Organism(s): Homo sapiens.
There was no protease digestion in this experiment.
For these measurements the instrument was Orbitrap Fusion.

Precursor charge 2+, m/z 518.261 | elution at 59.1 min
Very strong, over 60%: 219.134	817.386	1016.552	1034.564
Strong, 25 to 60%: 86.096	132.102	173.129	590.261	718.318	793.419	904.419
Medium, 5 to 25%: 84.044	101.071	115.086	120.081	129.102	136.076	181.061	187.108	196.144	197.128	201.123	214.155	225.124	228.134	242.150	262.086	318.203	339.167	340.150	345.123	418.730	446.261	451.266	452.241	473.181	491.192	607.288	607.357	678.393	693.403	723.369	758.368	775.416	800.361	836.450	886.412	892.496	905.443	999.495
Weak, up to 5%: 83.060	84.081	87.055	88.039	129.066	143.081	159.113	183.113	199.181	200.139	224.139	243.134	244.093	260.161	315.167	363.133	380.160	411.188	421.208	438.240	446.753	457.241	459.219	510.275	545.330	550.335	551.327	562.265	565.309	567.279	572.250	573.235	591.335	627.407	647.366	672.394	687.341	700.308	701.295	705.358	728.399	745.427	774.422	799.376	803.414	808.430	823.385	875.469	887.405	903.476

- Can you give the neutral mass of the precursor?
  Neutral mass = 2 × (m/z − 1.00728) = 1034.507 Da.

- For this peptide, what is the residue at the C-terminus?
  L/I (leucine or isoleucine).

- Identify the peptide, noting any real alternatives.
  NM[Oxidation]TQVQVSL
Assignment confidence: very high, 99%
Alternative assignments: nothing close

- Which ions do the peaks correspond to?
  817.386 is b7; 219.134 is y2; 718.318 is b6; 904.419 is b8; 590.261 is b5; 86.096 is imm L/I; 132.102 is y1; 491.192 is b4; 262.086 is b2; 886.412 is b8-H2O; 201.123 is y2-H2O; 84.044 is imm Q-NH3; 101.071 is imm Q; 800.361 is b7-NH3; 318.203 is y3; 446.261 is y4; 473.181 is b4-H2O; 187.108 is int. VS; 228.134 is int. QV; 345.123 is b3-H2O; 573.235 is b5-NH3; 363.133 is b3; 799.376 is b7-H2O; 545.330 is y5; 701.295 is b6-NH3; 700.308 is b6-H2O; 572.250 is b5-H2O; 562.265 is a5; 457.241 is int. TQVQ; 87.055 is a1; 200.139 is int. QV-CO; 315.167 is int. QVS; 159.113 is int. VS-CO

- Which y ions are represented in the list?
  y1, y2, y3, y4 and y5.

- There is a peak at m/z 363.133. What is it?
  The annotation at m/z 363.133 is b3, which stands for the first 3 residues (NMT), charge 1+.

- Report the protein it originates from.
  Calponin-2 (CNN2, Q99439), residues 116 to 124.

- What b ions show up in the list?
  b2, b3, b4, b5, b6, b7 and b8.